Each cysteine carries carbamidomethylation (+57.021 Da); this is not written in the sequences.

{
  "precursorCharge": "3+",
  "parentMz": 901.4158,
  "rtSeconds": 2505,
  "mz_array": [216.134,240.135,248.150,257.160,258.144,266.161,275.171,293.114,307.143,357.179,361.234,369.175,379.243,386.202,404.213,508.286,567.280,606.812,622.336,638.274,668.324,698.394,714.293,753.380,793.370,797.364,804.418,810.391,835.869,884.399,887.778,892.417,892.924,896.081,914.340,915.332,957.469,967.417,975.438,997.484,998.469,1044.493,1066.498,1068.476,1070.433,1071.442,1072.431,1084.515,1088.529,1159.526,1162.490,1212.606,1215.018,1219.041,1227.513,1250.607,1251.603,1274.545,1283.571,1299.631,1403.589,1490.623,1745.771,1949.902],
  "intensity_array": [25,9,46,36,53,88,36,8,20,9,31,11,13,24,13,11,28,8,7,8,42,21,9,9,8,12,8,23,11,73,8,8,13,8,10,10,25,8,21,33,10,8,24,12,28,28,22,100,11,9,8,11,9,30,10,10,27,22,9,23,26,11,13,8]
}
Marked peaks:
ion	m/z
y2	275.171
y3	404.213
y4	567.280
y5	668.324
y6	797.364
y7	884.399
y8	997.484
y9	1084.515
y10	1212.606
y10 2+	606.812
y11	1299.631
y15	1745.771
y17 2+	975.438
y20 2+	1162.490
y21 2+	1219.041
b2	266.161
b3	379.243
b4	508.286
b5	622.336
b6	753.380
b7	810.391
b8	957.469
b9	1044.493
b10	1159.526
b11	1274.545
b12	1403.589
b13	1490.623
b19 2+	1068.476
y2-H2O	257.160
y2-NH3	258.144
y3-H2O	386.202
y9-H2O	1066.498
b2-H2O	248.150
b3-H2O	361.234
b7-NH3	793.370
int(SK)	216.134
int(YE)	293.114
int(LEN)	357.179
Candidate: HKLENMGFSDDESKSLSETYEQK, confident, 99%
Elemental formula: C114H176N30O44S
Theoretical neutral mass: 2701.2177 Da
Mass error: +2.9 ppm
Share of listed intensity explained: 75%
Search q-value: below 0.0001
Observed mass: 2701.226 Da
Order not fixed by the main ion series: H1-K2, Q22-K23

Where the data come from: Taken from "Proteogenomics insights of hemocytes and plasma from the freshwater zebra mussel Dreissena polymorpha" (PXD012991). In terms of species, the sample is from Dreissena polymorpha. Proteins were subjected to digestion with trypsin. Instrument | Q Exactive.